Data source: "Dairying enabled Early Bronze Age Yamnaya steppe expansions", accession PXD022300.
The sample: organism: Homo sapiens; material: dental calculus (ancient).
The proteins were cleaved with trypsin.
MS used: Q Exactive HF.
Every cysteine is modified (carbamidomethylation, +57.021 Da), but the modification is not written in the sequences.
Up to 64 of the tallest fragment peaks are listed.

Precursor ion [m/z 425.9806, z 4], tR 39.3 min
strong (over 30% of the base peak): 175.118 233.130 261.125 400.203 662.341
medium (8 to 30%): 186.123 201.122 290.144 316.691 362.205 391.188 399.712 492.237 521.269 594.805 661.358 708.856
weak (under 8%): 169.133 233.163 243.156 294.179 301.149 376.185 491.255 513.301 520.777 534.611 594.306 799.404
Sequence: VGKDLFIQ(deam)HGLTTN(deam)R
Conf.: medium
Peak labels: 175.118 y1 | 290.144 y2 | 301.149 internal GKD | 376.185 internal DLF | 391.188 y3 | 400.203 y7++ | 492.237 y4 | 513.301 b5 | 521.269 y9++ | 534.611 y14+++ | 594.805 y10++ | 662.341 y6 | 708.856 y12++ | 799.404 y7